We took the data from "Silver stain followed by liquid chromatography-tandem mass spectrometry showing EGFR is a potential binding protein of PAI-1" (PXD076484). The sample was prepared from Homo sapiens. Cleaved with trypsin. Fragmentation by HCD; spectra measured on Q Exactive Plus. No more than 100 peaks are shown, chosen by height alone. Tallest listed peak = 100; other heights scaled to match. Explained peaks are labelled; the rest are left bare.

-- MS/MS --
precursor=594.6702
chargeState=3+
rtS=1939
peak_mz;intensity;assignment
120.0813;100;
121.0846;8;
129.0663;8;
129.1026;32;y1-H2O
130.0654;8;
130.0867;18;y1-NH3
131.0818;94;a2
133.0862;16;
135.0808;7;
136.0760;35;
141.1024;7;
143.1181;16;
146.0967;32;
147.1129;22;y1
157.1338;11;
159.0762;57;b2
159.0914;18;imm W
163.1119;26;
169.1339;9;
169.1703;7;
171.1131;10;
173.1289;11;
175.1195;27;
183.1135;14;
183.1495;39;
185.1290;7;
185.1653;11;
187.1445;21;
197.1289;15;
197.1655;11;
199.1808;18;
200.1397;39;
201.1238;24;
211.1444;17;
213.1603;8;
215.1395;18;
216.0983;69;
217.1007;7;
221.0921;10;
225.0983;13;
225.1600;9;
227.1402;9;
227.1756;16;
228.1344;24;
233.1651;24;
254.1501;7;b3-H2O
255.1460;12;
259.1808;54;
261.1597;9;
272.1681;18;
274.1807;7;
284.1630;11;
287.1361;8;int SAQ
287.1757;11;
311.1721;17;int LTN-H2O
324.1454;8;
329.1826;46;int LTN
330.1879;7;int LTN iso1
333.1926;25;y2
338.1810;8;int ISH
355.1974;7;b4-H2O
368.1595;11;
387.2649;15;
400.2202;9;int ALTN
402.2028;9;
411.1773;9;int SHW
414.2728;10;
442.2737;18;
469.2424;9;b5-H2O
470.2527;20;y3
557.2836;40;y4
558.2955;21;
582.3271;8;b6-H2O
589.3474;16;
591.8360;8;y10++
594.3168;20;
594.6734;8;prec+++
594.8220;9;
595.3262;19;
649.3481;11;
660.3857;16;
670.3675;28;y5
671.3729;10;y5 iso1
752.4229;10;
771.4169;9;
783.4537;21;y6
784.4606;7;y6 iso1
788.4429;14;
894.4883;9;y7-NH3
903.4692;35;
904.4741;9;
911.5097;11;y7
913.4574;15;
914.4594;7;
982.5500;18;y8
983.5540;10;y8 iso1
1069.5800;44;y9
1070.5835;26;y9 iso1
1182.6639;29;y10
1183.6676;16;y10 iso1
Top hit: SALTNILSAQLISHWK, secure
Modified residues: none
Formula: C81H132N22O23
Calculated mass: 1780.9836 Da
Mass error: +2.9 ppm
Share of listed intensity explained: 38%
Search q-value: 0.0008
Species: Homo sapiens
Precursor neutral mass: 1780.989 Da
Stretches of unproven order: S1-A2, L3-I6